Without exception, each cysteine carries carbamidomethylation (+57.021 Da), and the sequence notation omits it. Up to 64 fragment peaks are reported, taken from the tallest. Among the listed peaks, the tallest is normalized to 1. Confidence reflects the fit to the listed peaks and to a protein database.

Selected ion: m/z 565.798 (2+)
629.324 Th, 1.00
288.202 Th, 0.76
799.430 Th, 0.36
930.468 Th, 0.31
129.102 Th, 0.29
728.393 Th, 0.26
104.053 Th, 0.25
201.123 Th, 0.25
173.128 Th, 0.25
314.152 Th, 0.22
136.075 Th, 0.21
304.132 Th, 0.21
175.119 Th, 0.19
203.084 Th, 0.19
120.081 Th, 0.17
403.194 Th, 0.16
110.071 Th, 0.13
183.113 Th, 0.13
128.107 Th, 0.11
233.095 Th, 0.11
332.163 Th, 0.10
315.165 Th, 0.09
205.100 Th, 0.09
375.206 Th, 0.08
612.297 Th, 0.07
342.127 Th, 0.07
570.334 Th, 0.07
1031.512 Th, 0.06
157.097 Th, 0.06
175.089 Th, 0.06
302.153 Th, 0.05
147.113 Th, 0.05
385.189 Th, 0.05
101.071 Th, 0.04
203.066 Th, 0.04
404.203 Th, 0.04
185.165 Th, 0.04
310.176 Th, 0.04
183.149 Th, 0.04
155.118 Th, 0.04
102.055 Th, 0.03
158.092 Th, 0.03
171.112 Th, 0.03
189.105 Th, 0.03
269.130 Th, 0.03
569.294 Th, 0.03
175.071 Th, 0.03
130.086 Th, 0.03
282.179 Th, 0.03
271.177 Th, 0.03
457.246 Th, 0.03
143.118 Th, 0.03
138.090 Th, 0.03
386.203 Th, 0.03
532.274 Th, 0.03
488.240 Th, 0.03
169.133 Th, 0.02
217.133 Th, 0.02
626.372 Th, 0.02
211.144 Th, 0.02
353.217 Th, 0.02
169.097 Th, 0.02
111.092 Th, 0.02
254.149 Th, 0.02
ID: VTMAVPEDLR [99%]
Modifications: none
Chemical formula: C48H83N13O16S
Intensity explained: 72%
Cleavages seen: 8 of 9
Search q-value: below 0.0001
Species: Homo sapiens
Fragment assignments:
629.324 Th, 1.00 (y5)
288.202 Th, 0.76 (y2)
799.430 Th, 0.36 (y7)
930.468 Th, 0.31 (y8)
129.102 Th, 0.29 (n/a)
728.393 Th, 0.26 (y6)
104.053 Th, 0.25 (immonium M)
201.123 Th, 0.25 (b2)
173.128 Th, 0.25 (a2)
314.152 Th, 0.22 (b3-H2O)
136.075 Th, 0.21 (n/a)
304.132 Th, 0.21 (internal-TMA)
175.119 Th, 0.19 (y1)
203.084 Th, 0.19 (internal-MA)
120.081 Th, 0.17 (n/a)
403.194 Th, 0.16 (n/a)
110.071 Th, 0.13 (n/a)
183.113 Th, 0.13 (b2-H2O)
128.107 Th, 0.11 (n/a)
233.095 Th, 0.11 (internal-TM)
332.163 Th, 0.10 (b3)
315.165 Th, 0.09 (y5++)
205.100 Th, 0.09 (internal-TM-CO)
375.206 Th, 0.08 (n/a)
612.297 Th, 0.07 (y5-NH3)
342.127 Th, 0.07 (internal-PED)
570.334 Th, 0.07 (n/a)
1031.512 Th, 0.06 (y9)
157.097 Th, 0.06 (n/a)
175.089 Th, 0.06 (internal-MA-CO)
302.153 Th, 0.05 (internal-MAV)
147.113 Th, 0.05 (n/a)
385.189 Th, 0.05 (b4-H2O)
101.071 Th, 0.04 (n/a)
203.066 Th, 0.04 (n/a)
404.203 Th, 0.04 (n/a)
185.165 Th, 0.04 (n/a)
310.176 Th, 0.04 (n/a)
183.149 Th, 0.04 (n/a)
155.118 Th, 0.04 (n/a)
102.055 Th, 0.03 (immonium E)
158.092 Th, 0.03 (y1-NH3)
171.112 Th, 0.03 (internal-AV)
189.105 Th, 0.03 (n/a)
269.130 Th, 0.03 (n/a)
569.294 Th, 0.03 (n/a)
175.071 Th, 0.03 (n/a)
130.086 Th, 0.03 (n/a)
282.179 Th, 0.03 (n/a)
271.177 Th, 0.03 (y2-NH3)
457.246 Th, 0.03 (n/a)
143.118 Th, 0.03 (internal-AV-CO)
138.090 Th, 0.03 (n/a)
386.203 Th, 0.03 (y3-NH3)
532.274 Th, 0.03 (y4)
488.240 Th, 0.03 (n/a)
169.133 Th, 0.02 (n/a)
217.133 Th, 0.02 (n/a)
626.372 Th, 0.02 (n/a)
211.144 Th, 0.02 (n/a)
353.217 Th, 0.02 (n/a)
169.097 Th, 0.02 (n/a)
111.092 Th, 0.02 (n/a)
254.149 Th, 0.02 (n/a)

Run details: Source organism: Homo sapiens. The enzyme used for digestion was trypsin. Precursors were fragmented using HCD; instrument: Orbitrap Exploris 240.